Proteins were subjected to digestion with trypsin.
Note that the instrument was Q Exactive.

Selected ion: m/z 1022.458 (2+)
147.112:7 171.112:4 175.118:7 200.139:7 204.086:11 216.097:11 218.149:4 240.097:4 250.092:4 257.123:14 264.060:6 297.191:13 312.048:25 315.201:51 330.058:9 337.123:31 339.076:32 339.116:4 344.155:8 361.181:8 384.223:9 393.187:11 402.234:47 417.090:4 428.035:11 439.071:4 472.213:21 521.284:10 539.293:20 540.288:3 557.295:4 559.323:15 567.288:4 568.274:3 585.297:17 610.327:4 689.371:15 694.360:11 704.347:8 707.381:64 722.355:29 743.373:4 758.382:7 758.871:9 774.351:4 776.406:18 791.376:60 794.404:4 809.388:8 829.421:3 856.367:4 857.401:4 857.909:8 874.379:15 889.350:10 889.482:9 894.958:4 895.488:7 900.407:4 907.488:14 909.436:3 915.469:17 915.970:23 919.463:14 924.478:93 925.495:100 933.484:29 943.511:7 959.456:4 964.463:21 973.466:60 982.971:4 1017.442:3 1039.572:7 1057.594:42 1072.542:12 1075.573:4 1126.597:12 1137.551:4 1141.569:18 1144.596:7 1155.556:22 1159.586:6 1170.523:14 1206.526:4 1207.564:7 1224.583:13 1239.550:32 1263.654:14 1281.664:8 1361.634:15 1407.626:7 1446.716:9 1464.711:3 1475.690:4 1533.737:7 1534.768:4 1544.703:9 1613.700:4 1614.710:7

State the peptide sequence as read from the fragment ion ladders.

For the precursor at m/z 1022.458 in charge state 2+, the neutral mass is 2042.901 Da.

Beginning at water plus a proton (19.018), read the y ions from the C-terminus:
y1 147.112: +128.094 = K
y2 218.149: +71.037 = A
y3 315.201: +97.052 = P
y4 402.234: +87.033 = S
y5 539.293: +137.059 = H
y6 610.327: +71.034 = A
y7 707.381: +97.054 = P
y8 874.379: +166.998 = S(+79.97)
y? 1155.556: +281.177 = a gap of unknown composition
Subtracting the last y ion from MH+: 888.35 = a gap of unknown composition

b series, read from the N-terminus, beginning at a proton (1.007):
b2 216.097: +215.090 = possibly N + T, or Q + S (order not shown)
b3 344.155: +128.058 = Q
b4 472.213: +128.058 = Q
b5 585.297: +113.084 = L/I
b6 722.355: +137.058 = H
b7 889.350: +166.995 = S(+79.97)
b? 1170.523: +281.173 = a gap of unknown composition

Partial sequence: [215.090]QQLHS[Phospho][281.173]S[Phospho]PAHSPAK. L is written for L/I.

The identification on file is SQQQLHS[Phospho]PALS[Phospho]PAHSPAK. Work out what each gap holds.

215.090 Da is SQ, whose residues add up to 215.091.
281.173 Da is PAL, whose residues add up to 281.174.
The peptide's calculated mass is 2042.898 Da.

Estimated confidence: 99%
Ion assignments:
  707.381 y7+
  973.466 prec-H3PO4++
  791.376 b7-H3PO4+
  315.201 y3+
  402.234 y4+
  1239.550 b11-H3PO4+
  722.355 b6+
  1155.556 y11+
  472.213 b4+
  539.293 y5+
  776.406 y8-H3PO4+
  585.297 b5+
  689.371 y7-H2O+
  1361.634 y13-H3PO4+
  874.379 y8+
  1170.523 b10+
  257.123 int. QQ
  297.191 y3-H2O+
  1224.583 y12-H3PO4+
  1072.542 b10-H3PO4+
  216.097 b2+
  694.360 a6+
  393.187 int. PAHS
  521.284 y5-H2O+
  889.350 b7+
  384.223 y4-H2O+
  1544.703 b14-H3PO4+
  889.482 y9-H3PO4+
  344.155 b3+
  704.347 b6-H2O+
  1407.626 b13-H3PO4+
  200.139 y2-H2O+
  147.112 y1+
  567.288 b5-H2O+
  218.149 y2+
  856.367 y8-H2O+
  900.407 b17-H3PO4++
  610.327 y6+
  1137.551 y11-H2O+
  568.274 b5-NH3+